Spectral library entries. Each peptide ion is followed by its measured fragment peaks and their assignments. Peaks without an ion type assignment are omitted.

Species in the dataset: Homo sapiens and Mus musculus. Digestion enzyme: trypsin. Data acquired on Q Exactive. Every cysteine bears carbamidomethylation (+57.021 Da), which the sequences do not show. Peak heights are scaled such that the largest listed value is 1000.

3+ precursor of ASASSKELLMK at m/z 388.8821
84.045 | 102 "immonium E-H2O"
84.081 | 436 "immonium K-NH3"
86.097 | 1000 "immonium L/I"
102.055 | 102 "immonium E"
104.053 | 193 "immonium M"
129.102 | 615 "y1-H2O"
130.086 | 220 "y1-NH3"
131.081 | 501 "a2"
141.066 | 39 "b2-H2O"
147.113 | 335 "y1"
159.076 | 299 "b2"
278.152 | 149 "y2"
391.237 | 61 "y3"
424.750 | 71 "y7^2"
468.264 | 190 "y8^2"
503.784 | 125 "y9^2"
547.297 | 117 "y10^2"
633.368 | 70 "y5"
848.489 | 49 "y7"
935.527 | 90 "y8"
Reliability: 99%